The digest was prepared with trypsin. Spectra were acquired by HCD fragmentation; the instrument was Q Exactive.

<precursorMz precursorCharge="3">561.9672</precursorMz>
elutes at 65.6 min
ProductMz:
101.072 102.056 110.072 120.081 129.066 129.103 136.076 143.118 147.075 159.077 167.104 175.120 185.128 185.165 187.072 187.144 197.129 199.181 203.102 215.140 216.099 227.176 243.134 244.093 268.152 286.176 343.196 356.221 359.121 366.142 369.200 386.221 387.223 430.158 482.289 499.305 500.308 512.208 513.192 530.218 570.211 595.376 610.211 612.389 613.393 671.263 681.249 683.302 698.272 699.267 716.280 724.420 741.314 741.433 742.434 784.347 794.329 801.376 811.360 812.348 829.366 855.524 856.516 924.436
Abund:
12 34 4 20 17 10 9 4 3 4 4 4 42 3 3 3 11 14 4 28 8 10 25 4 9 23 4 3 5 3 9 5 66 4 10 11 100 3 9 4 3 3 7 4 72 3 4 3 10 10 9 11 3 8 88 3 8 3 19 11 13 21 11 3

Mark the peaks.
y_1	185.128
y_2	286.176
y_3	387.223
y_4	500.308
y_5	613.393
y_6	742.434
y_7	855.524
b_2	129.066
b_6	530.218
b_8	716.280
b_9	829.366
y_5-H2O	595.376
y_6-H2O	724.420
b_6-H2O	512.208
b_6-NH3	513.192
b_8-H2O	698.272
b_9-H2O	811.360
b_9-NH3	812.348
b_10-H2O	924.436
a_2	101.072
a_9	801.376
internal-GT	159.077
internal-DA	187.072
internal-LT-CO	187.144
internal-LT-H2O	197.129
internal-LI-CO	199.181
internal-TT	203.102
internal-LT	215.140
internal-TN	216.099
internal-LI	227.176
internal-IE	243.134
internal-NE	244.093
internal-LIE	356.221
internal-NED	359.121
internal-NEDA	430.158
imm. E	102.056

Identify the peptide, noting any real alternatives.
GAGTNEDALIEILTTR(+10.01)
P(correct): 99%

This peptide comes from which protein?
Annexin A3 (ANXA3, P12429, Homo sapiens), residues 105 to 120.

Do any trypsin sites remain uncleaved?
No missed cleavages.

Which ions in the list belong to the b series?
b2, b6, b8 and b9.

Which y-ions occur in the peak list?
y1, y2, y3, y4, y5, y6 and y7.